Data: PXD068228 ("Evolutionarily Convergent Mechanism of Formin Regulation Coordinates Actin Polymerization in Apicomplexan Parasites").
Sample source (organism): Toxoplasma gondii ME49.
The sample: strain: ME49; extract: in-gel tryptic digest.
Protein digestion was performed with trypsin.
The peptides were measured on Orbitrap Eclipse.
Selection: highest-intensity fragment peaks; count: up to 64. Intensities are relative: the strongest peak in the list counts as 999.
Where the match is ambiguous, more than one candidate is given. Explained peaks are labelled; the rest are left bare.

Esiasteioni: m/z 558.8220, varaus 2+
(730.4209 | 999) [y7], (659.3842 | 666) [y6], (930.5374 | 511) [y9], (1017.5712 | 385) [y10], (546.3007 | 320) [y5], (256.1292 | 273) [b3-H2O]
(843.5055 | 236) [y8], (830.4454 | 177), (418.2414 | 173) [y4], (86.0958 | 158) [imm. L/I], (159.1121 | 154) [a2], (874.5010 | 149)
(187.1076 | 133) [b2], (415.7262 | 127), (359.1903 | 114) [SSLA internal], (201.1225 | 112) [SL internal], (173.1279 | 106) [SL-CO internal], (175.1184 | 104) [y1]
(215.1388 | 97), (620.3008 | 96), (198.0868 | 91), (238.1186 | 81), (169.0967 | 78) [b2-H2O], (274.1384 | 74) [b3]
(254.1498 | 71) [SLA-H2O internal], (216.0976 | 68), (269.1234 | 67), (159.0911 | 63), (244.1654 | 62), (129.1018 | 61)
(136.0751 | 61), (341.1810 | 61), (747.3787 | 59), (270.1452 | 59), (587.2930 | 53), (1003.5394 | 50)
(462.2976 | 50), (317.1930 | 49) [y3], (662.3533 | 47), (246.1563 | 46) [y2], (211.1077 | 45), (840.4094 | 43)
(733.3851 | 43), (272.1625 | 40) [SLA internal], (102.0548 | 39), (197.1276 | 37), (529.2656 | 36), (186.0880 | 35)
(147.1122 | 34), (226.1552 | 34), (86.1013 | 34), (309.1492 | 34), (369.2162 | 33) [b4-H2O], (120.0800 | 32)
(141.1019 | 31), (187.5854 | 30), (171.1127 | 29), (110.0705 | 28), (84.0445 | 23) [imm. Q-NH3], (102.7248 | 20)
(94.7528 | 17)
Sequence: VSSLALQTAAR (0.99)
Mods: none | Elemental formula: C47H85N15O16 | Theoretical neutral mass: 1115.6299 Da | Precursor error: -0.4 ppm | Cleavages seen: 10 of 10 | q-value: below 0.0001 | Protein: Transmembrane protein (TGME49_261430, S8F4F9) | Position in protein: 726-736 | Taxon: Toxoplasma gondii | Measured neutral mass: 1115.629 Da | Order taken from the database: none